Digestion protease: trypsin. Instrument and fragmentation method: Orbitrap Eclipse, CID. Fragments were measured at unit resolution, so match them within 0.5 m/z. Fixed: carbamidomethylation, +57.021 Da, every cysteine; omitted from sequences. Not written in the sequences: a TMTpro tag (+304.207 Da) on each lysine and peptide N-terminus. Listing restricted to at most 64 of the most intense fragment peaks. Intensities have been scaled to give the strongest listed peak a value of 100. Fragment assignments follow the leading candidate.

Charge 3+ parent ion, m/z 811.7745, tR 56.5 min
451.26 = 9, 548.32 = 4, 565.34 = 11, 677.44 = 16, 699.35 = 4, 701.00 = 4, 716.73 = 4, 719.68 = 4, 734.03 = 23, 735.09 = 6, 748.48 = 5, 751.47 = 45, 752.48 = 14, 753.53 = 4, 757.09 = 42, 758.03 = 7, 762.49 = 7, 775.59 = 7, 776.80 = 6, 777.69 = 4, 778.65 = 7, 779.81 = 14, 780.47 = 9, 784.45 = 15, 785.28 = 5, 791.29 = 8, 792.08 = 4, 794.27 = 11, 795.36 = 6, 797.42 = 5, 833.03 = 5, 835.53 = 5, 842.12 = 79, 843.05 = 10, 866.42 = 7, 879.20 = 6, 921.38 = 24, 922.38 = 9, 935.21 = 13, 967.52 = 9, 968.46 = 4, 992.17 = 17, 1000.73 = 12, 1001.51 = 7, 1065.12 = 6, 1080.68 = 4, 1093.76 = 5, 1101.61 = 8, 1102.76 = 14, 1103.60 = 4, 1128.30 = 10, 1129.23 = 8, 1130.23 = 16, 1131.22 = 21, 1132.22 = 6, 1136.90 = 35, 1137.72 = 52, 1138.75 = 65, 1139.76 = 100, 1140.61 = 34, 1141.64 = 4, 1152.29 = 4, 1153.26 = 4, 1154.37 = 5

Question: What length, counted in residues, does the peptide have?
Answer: Peptide length = 12 residues.

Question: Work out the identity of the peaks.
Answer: 451.26 is y1, 565.34 is y2, 677.44 is b3 or b6(2+), 734.03 is b7(2+), 751.47 is y3, 752.48 is y3 M+1, 757.09 is y7(2+), 784.45 is b8(2+), 842.12 is b9(2+), 866.42 is y4, 879.20 is y9(2+), 921.38 is b5, 922.38 is b5 M+1, 935.21 is b10(2+), 967.52 is y5, 968.46 is y5 M+1, 992.17 is b11(2+), 1000.73 is y11(2+), 1080.68 is y6

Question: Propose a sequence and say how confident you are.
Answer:
1. ENEEDKLTDWNK (99%)

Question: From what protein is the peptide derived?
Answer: RNA-binding protein 6 (RBM6, P78332), residues 943 to 954.

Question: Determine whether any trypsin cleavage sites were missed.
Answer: 1: after K6.